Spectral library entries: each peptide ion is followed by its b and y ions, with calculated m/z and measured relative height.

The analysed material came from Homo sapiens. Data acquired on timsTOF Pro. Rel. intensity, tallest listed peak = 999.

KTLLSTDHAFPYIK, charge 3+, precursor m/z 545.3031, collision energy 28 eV
[230.150:250] b2
[423.260:434] y3
[438.242:631] y7^2
[520.313:539] y4
[546.280:946] y9^2
[557.798:815] b10^2
[646.338:250] y11^2
[667.381:276] y5
[702.880:999] y12^2
[738.419:315] y6
[753.404:723] y13^2
[759.425:434] b7
[875.477:486] y7
[896.484:131] b8

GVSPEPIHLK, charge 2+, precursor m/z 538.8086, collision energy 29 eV
[244.129:153] b3
[260.197:259] y2
[397.256:288] y3
[470.225:259] b5
[607.393:999] y5
[736.435:194] y6
[833.488:470] y7
[920.520:341] y8
[930.504:276] b9

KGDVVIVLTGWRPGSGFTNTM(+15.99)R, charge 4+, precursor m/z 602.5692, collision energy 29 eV
[400.219:107] b4
[463.289:956] b9^2
[499.287:97] b5
[537.245:226] y4
[612.372:967] b6
[638.293:999] y5
[711.440:344] b7
[713.338:483] y12^2
[741.849:623] y13^2
[792.373:741] y14^2
[824.524:226] b8
[842.383:193] y7
[848.915:913] y15^2
[986.436:97] y9
[1083.489:226] y10

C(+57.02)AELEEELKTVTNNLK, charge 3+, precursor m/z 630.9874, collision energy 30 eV
[260.197:623] y2
[361.118:804] b3
[459.274:675] y8^2
[474.202:298] b4
[580.338:545] y10^2
[589.330:986] y5
[603.244:260] b5
[644.859:661] y11^2
[651.816:999] b11^2
[688.399:623] y6
[702.340:272] b12^2
[709.380:791] y12^2
[765.922:571] y13^2
[789.446:311] y7
[830.444:675] y14^2
[865.962:675] y15^2
[917.541:661] y8
[1030.625:311] y9
[1102.509:493] b9
[1417.753:636] y12

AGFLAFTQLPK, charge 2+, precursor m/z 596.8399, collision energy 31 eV
[244.166:674] y2
[357.250:825] y3
[485.308:105] y4
[708.372:488] b7
[733.424:999] y6
[804.461:662] y7
[917.545:964] y8

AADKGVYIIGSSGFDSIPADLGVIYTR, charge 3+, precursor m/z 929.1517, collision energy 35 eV
[552.806:609] y10^2
[708.404:110] y6
[784.883:999] b16^2
[927.965:755] y18^2
[936.515:256] y8
[988.546:244] b10
[1104.605:792] y10
[1219.632:560] b13
[1681.843:402] b17

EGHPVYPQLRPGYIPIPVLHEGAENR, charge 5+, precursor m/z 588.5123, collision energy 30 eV
[324.130:299] b3
[406.686:679] y7^2
[421.183:474] b4
[463.228:227] y8^2
[520.251:381] b5
[546.263:330] y5
[561.289:917] y10^2
[666.357:937] y12^2
[675.306:999] y6
[683.315:494] b6
[747.878:340] b13^2
[812.365:721] y7
[925.449:319] y8
[959.518:340] y17^2
[1121.570:371] y10

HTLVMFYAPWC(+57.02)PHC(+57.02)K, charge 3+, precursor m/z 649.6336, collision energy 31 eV
[307.143:285] y2
[444.202:462] y3
[446.723:663] b7^2
[451.266:160] b4
[492.713:311] y7^2
[541.255:403] y4
[582.307:999] b5
[701.286:395] y5
[729.375:579] b6
[887.365:176] y6
[892.439:176] b7
[963.476:76] b8
[984.418:218] y7
[1055.455:193] y8
[1365.587:319] y10

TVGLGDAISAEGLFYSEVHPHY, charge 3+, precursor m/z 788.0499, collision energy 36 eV
[201.123:999] b2
[258.145:834] b3
[319.140:479] y2
[371.229:471] b4
[416.193:603] y3
[516.233:388] y8^2
[553.252:611] y4
[614.314:74] b7
[652.320:669] y5
[727.398:149] b8
[739.341:495] y12^2
[774.859:355] y13^2
[781.363:545] y6
[814.430:405] b9
[818.376:503] y14^2
[868.395:322] y7
[910.436:182] y16^2
[967.950:462] y17^2
[996.460:603] y18^2
[1031.458:223] y8
[1053.002:330] y19^2
[1071.532:173] b12
[1081.513:339] y20^2
[1178.526:405] y9
[1184.616:388] b13
[1291.611:182] y10
[1348.632:495] y11
[1548.712:74] y13
[1635.744:83] y14

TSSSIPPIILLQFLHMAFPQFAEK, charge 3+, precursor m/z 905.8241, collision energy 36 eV
[347.193:291] y3
[363.151:425] b4
[476.235:157] b5
[573.288:370] b6
[719.372:71] y6
[783.425:71] b8
[866.441:433] y7
[967.024:181] y16^2
[1072.092:716] y18^2
[1120.619:999] y19^2
[1177.161:299] y20^2
[1205.577:87] y10
[1264.193:197] y22^2
[1593.788:71] y13

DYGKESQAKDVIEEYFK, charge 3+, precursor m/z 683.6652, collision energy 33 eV
[147.113:987] y1
[279.098:341] b2
[294.181:256] y2
[457.245:231] y3
[464.214:804] b4
[504.243:341] b9^2
[561.757:999] b10^2
[585.806:280] y9^2
[586.287:536] y4
[621.324:110] y10^2
[667.833:682] b12^2
[680.289:292] b6
[685.354:487] y11^2
[715.330:256] y5
[728.870:621] y12^2
[732.354:280] b13^2
[793.391:110] y13^2
[796.876:268] b14^2
[808.347:682] b7
[828.414:439] y6
[857.438:426] y14^2
[878.407:244] b15^2
[879.384:134] b8
[885.949:719] y15^2
[927.482:779] y7
[951.941:487] b16^2
[1007.479:256] b9
[1042.509:487] y8
[1122.506:231] b10
[1170.604:426] y9
[1241.641:451] y10
[1334.659:390] b12

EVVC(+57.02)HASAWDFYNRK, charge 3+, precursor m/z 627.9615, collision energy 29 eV
[303.214:400] y2
[364.198:558] y5^2
[488.217:250] b4
[580.320:316] y4
[593.786:483] y9^2
[696.313:208] b6
[697.834:999] y11^2
[727.389:241] y5
[777.849:483] y12^2
[827.383:350] y13^2
[842.416:225] y6
[854.383:83] b8
[1028.495:83] y7
[1040.462:158] b9
[1155.489:175] b10